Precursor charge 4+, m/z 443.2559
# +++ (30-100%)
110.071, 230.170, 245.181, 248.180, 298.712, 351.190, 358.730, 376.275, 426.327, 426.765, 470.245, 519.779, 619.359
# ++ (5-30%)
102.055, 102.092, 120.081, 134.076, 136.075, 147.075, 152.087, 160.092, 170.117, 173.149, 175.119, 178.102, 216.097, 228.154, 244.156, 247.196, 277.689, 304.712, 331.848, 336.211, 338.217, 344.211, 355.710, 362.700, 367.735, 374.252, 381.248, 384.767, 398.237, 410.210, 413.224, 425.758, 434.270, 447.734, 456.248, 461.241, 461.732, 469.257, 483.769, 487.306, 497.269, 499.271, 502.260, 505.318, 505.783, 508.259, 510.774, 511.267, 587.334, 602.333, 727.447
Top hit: TNHK(tmt)DNVINEK(tmt), secure
Modified residues: a TMT 6/10/11-plex tag on K4 and a TMT 6/10/11-plex tag on K11; Precursor mass error: +6.1 ppm; Cleavages seen: 8 of 10; Protein match: Uncharacterized protein (PF3D7_0108300, Q8I259); Species: Plasmodium falciparum; Stretches of unproven order: T1-N2, H3-K4
Peak labels:
  102.06 immonium E
  110.07 immonium H
  216.10 b2
  230.17 whole tag
  244.16 y2-H2O++
  355.71 b4++
  376.28 y1
  413.22 b5++
  456.25 internal VINE
  461.24 b6-H2O++
  461.73 b6-NH3++
  470.25 b6++
  487.31 y2-H2O
  505.32 y2
  510.77 b7-H2O++
  511.27 b7-NH3++
  519.78 b7++
  587.33 internal K(tmt)DN
  602.33 y3-NH3
  619.36 y3

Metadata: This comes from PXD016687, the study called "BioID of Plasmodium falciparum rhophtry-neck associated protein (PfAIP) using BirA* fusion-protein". The origin of the sample is Plasmodium falciparum. Recorded for this sample: material: schizont-infected erythrocytes; genotype: PfAIP-2xFKBP-GFP with mCherry-FRB-BirA* ligase; extract: streptavidin enrichment of biotinylated proteins; method: TMT labelling, nanoLC-MS/MS Q Exactive Plus, positive DDA; mixed samples: rapalog-treated and untreated. The digesting enzyme was trypsin.